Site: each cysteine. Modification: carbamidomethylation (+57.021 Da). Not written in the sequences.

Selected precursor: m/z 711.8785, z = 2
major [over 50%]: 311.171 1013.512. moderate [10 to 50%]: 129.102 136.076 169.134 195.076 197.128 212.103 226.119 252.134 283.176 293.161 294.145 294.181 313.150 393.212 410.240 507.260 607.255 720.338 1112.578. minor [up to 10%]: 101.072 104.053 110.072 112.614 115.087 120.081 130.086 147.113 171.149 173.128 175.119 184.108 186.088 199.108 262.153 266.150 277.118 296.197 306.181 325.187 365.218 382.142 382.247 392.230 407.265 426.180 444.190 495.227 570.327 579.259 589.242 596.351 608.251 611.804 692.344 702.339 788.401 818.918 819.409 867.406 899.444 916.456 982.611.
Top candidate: NPVVPQSMYIFK (99%)
Chemical formula: C67H103N15O17S; Precursor error: +3.3 ppm; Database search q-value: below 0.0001; Protein's organism: Nematostella vectensis; Order not fixed by the main ion series: N1-P2, S7-M8
Ions assigned:
immonium Q 101.072
immonium M 104.053
immonium F 120.081
y1-H2O 129.102
y1-NH3 130.086
immonium Y 136.076
y1 147.113
int PV-CO 169.134
a2 184.108
b2-NH3 195.076
int PV 197.128
b2 212.103
int PQ 226.119
a3 283.176
b3-H2O 293.161
b3-NH3 294.145
y2 294.181
int PVV 296.197
b3 311.171
int PQS 313.150
int VPQ 325.187
int SMY 382.142
a4 382.247
b4-H2O 392.230
b4-NH3 393.212
y3 407.265
b4 410.240
int PQSM 444.190
int SMYI 495.227
y8^2 507.260
y4 570.327
int PQSMY 607.255
int PQSMYI 720.338
y6 788.401
y7 916.456
y8 1013.512
y9 1112.578

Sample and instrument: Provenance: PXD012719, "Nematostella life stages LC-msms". Sample source (organism): Nematostella vectensis. Digested with trypsin. Instrument: Q Exactive; fragmentation: HCD.